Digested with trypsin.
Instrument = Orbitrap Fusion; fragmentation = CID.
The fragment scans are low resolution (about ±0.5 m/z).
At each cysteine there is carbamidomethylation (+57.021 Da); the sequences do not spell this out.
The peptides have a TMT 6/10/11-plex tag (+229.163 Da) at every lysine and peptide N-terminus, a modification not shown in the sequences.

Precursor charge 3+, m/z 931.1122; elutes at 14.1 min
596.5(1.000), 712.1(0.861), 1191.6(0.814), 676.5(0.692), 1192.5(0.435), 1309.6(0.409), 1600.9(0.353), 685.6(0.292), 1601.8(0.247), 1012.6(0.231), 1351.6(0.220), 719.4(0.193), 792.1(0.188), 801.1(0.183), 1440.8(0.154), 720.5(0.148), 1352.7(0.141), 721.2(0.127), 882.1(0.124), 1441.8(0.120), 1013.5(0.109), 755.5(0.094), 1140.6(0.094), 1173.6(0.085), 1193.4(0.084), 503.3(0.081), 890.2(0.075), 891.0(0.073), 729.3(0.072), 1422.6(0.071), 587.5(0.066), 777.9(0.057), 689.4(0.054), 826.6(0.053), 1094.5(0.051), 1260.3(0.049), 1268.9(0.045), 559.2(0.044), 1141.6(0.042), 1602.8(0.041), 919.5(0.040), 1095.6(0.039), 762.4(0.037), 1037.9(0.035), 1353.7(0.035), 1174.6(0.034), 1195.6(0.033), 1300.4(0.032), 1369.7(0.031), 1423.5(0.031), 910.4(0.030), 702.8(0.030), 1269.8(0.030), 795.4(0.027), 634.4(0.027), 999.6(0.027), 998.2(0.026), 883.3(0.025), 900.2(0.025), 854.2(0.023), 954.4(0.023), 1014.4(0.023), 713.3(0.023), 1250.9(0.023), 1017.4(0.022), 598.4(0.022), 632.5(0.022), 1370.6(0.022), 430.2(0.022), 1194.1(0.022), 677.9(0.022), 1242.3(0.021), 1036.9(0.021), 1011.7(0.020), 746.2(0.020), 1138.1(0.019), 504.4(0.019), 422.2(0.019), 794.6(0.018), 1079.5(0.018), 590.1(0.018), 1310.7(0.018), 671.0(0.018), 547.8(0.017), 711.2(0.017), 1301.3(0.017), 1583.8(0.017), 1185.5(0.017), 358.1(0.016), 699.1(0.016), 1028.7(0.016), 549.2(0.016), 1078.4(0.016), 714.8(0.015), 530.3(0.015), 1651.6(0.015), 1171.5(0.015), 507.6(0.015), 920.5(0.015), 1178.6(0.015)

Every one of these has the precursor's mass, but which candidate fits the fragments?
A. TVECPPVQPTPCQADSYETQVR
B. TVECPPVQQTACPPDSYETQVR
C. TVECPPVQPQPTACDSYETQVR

B, TVECPPVQQTACPPDSYETQVR. b and y ion matches: 15 for A, 26 for B and 14 for C.

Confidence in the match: 99%
Fragment annotation: 430.2 b2, 503.3 y4, 504.4 y4 13C, 596.5 y10^2, 632.5 y5, 676.5 y11^2, 685.6 b10^2, 712.1 y12^2, 719.4 b4, 721.2 b11^2, 762.4 y13^2, 792.1 b12-H2O^2, 795.4 y6, 801.1 b12^2, 826.6 y14^2, 1012.6 b7, 1013.5 b7 13C, 1094.5 y9, 1095.6 y9 13C, 1140.6 b8, 1141.6 b8 13C, 1173.6 y10-H2O, 1191.6 y10, 1192.5 y10 13C, 1195.6 b19^2, 1351.6 y11, 1369.7 b10, 1370.6 b10 13C, 1422.6 y12, 1423.5 y12 13C, 1440.8 b11, 1441.8 b11 13C, 1600.9 b12, 1601.8 b12 13C